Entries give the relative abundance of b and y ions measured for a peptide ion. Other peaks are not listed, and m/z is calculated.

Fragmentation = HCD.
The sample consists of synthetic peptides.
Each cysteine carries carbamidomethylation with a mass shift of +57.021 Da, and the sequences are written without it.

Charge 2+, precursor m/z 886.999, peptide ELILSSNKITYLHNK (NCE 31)
(147.113 0.04) [y1] (243.134 0.40) [b2] (261.156 0.16) [y2] (356.218 0.23) [b3] (398.215 0.17) [y3]
(469.302 0.03) [b4] (511.299 0.10) [y4] (609.336 0.02) [y10(2+)] (652.852 0.07) [y11(2+)] (674.362 0.05) [y5]
(709.394 0.12) [y12(2+)] (756.925 0.05) [b13(2+)] (757.409 0.05) [b7] (765.936 0.09) [y13(2+)] (775.410 0.11) [y6]
(813.946 0.09) [b14(2+)] (822.478 1.00) [y14(2+)] (888.494 0.05) [y7] (998.588 0.05) [b9] (1016.589 0.03) [y8]
(1130.632 0.04) [y9] (1217.664 0.10) [y10] (1304.696 0.26) [y11] (1375.783 0.05) [b12] (1417.780 0.14) [y12]
(1512.842 0.04) [b13]

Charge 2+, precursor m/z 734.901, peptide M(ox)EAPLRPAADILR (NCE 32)
(175.119 0.52) [y1] (277.085 0.12) [b2] (288.203 0.02) [y2] (348.122 0.11) [b3] (401.287 0.78) [y3]
(561.343 0.09) [y10(2+)] (596.862 1.00) [y11(2+)] (755.441 0.36) [y7] (1068.514 0.25) [b10] (1181.598 0.03) [b11]
(1294.682 0.03) [b12]

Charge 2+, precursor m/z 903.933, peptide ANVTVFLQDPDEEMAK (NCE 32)
(147.113 0.12) [y1] (186.087 0.68) [b2] (218.150 0.08) [y2] (285.156 0.31) [b3] (349.190 0.14) [y3]
(386.203 0.20) [b4] (478.233 0.09) [y4] (485.272 0.09) [b5] (607.276 0.17) [y5] (632.340 0.07) [b6]
(819.355 1.00) [y7] (934.382 0.34) [y8] (1062.441 0.21) [y9] (1175.525 0.32) [y10] (1322.593 0.50) [y11]
(1421.662 0.19) [y12] (1522.709 0.12) [y13]

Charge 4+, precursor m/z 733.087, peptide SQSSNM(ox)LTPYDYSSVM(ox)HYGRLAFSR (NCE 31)
(175.119 0.20) [y1] (216.098 0.65) [b2] (262.151 0.17) [y2] (303.130 0.11) [b3] (409.219 0.04) [y3]
(504.205 0.06) [b5] (509.589 0.06) [y13(3+)] (553.796 0.06) [y9(2+)] (563.944 0.07) [y14(3+)] (602.286 0.05) [y15(3+)]
(627.314 0.11) [y10(2+)] (651.240 0.18) [b6] (676.848 0.09) [y11(2+)] (688.991 0.68) [y17(3+)] (720.364 0.23) [y12(2+)]
(722.674 0.14) [y18(3+)] (763.880 0.39) [y13(2+)] (845.412 0.39) [y14(2+)] (865.372 0.12) [b8] (902.925 0.36) [y15(2+)]
(984.457 0.24) [y16(2+)] (1032.983 1.00) [y17(2+)] (1083.507 0.20) [y18(2+)]

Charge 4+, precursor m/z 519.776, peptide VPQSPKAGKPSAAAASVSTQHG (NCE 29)
(197.128 0.05) [b2] (213.098 0.27) [y2] (221.606 0.01) [y4(2+)] (265.122 0.05) [y5(2+)] (314.656 0.05) [y6(2+)]
(325.187 0.03) [b3] (341.157 0.06) [y3] (358.172 0.03) [y7(2+)] (383.552 0.01) [b12(3+)] (393.691 0.02) [y8(2+)]
(407.231 0.03) [b13(3+)] (412.219 0.07) [b4] (430.910 0.10) [b14(3+)] (442.204 0.17) [y4] (454.589 0.08) [b15(3+)]
(483.600 0.06) [b16(3+)] (529.237 1.00) [y5] (539.306 0.02) [b11(2+)] (545.634 0.02) [b18(3+)] (574.825 0.04) [b12(2+)]
(584.639 0.01) [y19(3+)] (592.289 0.02) [y13(2+)] (610.343 0.11) [b13(2+)] (627.326 0.05) [y20(3+)] (628.305 0.19) [y6]
(637.367 0.03) [b6] (645.862 0.25) [b14(2+)] (659.676 0.47) [y21(3+)] (681.380 0.20) [b15(2+)] (708.404 0.01) [b7]
(715.337 0.26) [y7] (724.896 0.38) [b16(2+)] (765.425 0.02) [b8] (774.431 0.04) [b17(2+)] (786.374 0.08) [y8]
(832.939 0.03) [y18(2+)] (857.411 0.03) [y9] (876.455 0.02) [y19(2+)] (893.520 0.02) [b9] (940.485 0.01) [y20(2+)]

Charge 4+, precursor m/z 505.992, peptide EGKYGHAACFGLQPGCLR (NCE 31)
(175.119 0.08) [y1] (288.203 0.04) [y2] (301.658 0.20) [y5(2+)] (448.234 0.04) [y3] (487.711 0.14) [b9(2+)]
(505.255 0.16) [y4] (535.251 0.02) [b5] (561.245 0.01) [b10(2+)] (589.756 0.22) [b11(2+)] (602.308 1.00) [y5]
(646.298 0.05) [b12(2+)] (730.366 0.04) [y6] (743.347 0.01) [b7] (814.384 0.01) [b8] (1178.505 0.04) [b11]

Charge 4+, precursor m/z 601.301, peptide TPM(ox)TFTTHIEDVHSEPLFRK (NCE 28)
(147.113 0.10) [y1] (199.108 0.26) [b2] (330.713 0.43) [y5(2+)] (346.143 0.03) [b3] (438.751 0.15) [y7(2+)]
(447.191 0.02) [b4] (450.282 0.05) [y3] (467.210 0.18) [b8(2+)] (507.280 0.17) [y8(2+)] (509.570 0.11) [b13(3+)]
(523.752 0.11) [b9(2+)] (536.283 0.17) [y13(3+)] (538.580 0.18) [b14(3+)] (556.814 0.77) [y9(2+)] (563.366 0.03) [y4]
(581.595 0.21) [b15(3+)] (603.648 0.10) [y15(3+)] (645.787 0.51) [b11(2+)] (652.671 0.16) [y16(3+)] (660.419 1.00) [y5]
(678.849 0.25) [y11(2+)] (686.353 0.25) [y17(3+)] (695.321 0.11) [b12(2+)] (735.365 0.70) [y18(3+)] (735.391 0.70) [y12(2+)]
(763.851 0.09) [b13(2+)] (767.716 0.17) [y19(3+)] (789.462 0.18) [y6] (803.920 0.08) [y13(2+)] (854.444 0.04) [y14(2+)]
(876.494 0.38) [y7]

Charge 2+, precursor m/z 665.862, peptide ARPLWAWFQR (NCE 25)
(175.119 0.28) [y1] (228.146 0.42) [b2] (552.293 0.23) [y8(2+)] (695.399 0.07) [b6] (707.362 0.06) [y5]
(881.478 0.10) [b7] (893.442 0.10) [y6] (1103.578 1.00) [y8] (1156.605 0.17) [b9]

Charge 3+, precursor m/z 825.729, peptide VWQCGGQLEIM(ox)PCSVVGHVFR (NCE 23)
(175.119 0.12) [y1] (286.155 0.68) [b2] (414.214 0.34) [b3] (450.756 0.02) [y8(2+)] (574.244 0.17) [b4]
(579.298 0.70) [y10(2+)] (615.336 0.13) [y5] (631.266 0.04) [b5] (652.816 0.29) [y11(2+)] (709.358 0.31) [y12(2+)]
(714.405 0.11) [y6] (773.879 0.21) [y13(2+)] (830.421 0.31) [y14(2+)] (894.450 0.11) [y15(2+)] (900.505 0.03) [y8]
(922.961 0.15) [y16(2+)] (929.430 0.11) [b8] (951.472 0.49) [y17(2+)] (1031.487 1.00) [y18(2+)] (1058.472 0.13) [b9]
(1095.516 0.83) [y19(2+)] (1157.588 0.49) [y10] (1171.556 0.10) [b10] (1304.624 0.10) [y11] (1318.592 0.11) [b11]

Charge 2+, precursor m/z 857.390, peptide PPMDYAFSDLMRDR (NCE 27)
(175.119 0.91) [y1] (290.146 0.07) [y2] (441.180 0.41) [b4] (604.244 0.06) [b5] (637.303 1.00) [y10(2+)]
(675.281 0.05) [b6] (690.372 0.43) [y5] (694.817 0.07) [y11(2+)] (760.337 0.20) [y12(2+)] (770.334 0.25) [b13(2+)]
(805.398 0.07) [y6] (808.863 0.64) [y13(2+)] (1024.408 0.55) [b9] (1039.499 0.07) [y8] (1110.536 0.05) [y9]
(1273.599 0.22) [y10] (1424.634 0.05) [b12] (1539.661 0.72) [b13]

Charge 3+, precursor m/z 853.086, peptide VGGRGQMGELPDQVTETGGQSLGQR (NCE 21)
(175.119 0.09) [y1] (303.178 0.05) [y2] (360.199 0.40) [y3] (370.220 0.02) [b4] (436.706 0.10) [b9(2+)]
(452.236 0.08) [y9(2+)] (473.283 0.13) [y4] (493.248 0.20) [b10(2+)] (516.757 0.04) [y10(2+)] (541.774 0.05) [b11(2+)]
(555.300 0.06) [b6] (560.315 0.30) [y5] (567.281 0.18) [y11(2+)] (599.288 0.08) [b12(2+)] (616.815 0.06) [y12(2+)]
(663.317 0.69) [b13(2+)] (680.844 0.06) [y13(2+)] (686.340 0.10) [b7] (688.374 0.11) [y6] (712.851 1.00) [b14(2+)]
(743.362 0.03) [b8] (745.395 0.32) [y7] (763.375 0.37) [b15(2+)] (786.884 0.90) [y15(2+)] (802.417 0.81) [y8]
(827.896 0.38) [b16(2+)] (843.426 0.21) [y16(2+)] (872.404 0.29) [b9] (878.420 0.35) [b17(2+)] (903.464 0.64) [y9]
(906.931 0.14) [b18(2+)] (907.948 0.06) [y17(2+)] (935.442 0.06) [b19(2+)] (936.458 0.06) [y18(2+)] (985.488 0.96) [b10]
(999.471 0.10) [b20(2+)] (1001.979 0.02) [y19(2+)] (1032.507 0.37) [y10] (1042.987 0.09) [b21(2+)] (1099.529 0.09) [b22(2+)]
(1133.555 0.74) [y11] (1192.069 0.04) [b24(2+)] (1197.568 0.08) [b12] (1232.623 0.13) [y12] (1325.627 0.06) [b13]
(1360.682 0.03) [y13] (1424.695 0.11) [b14] (1475.708 0.03) [y14] (1525.743 0.02) [b15] (1572.761 0.08) [y15]
(1654.785 0.02) [b16]

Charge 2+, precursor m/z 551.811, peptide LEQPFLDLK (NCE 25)
(147.113 0.03) [y1] (243.134 0.44) [b2] (260.197 0.16) [y2] (318.192 0.02) [y5(2+)] (366.718 0.04) [y6(2+)]
(371.193 0.28) [b3] (375.224 0.10) [y3] (430.747 0.09) [y7(2+)] (468.245 0.01) [b4] (488.308 0.06) [y4]
(495.269 0.02) [y8(2+)] (615.314 0.01) [b5] (635.376 0.06) [y5] (728.398 0.01) [b6] (732.429 1.00) [y6]
(860.488 0.26) [y7] (956.509 0.01) [b8] (989.530 0.07) [y8]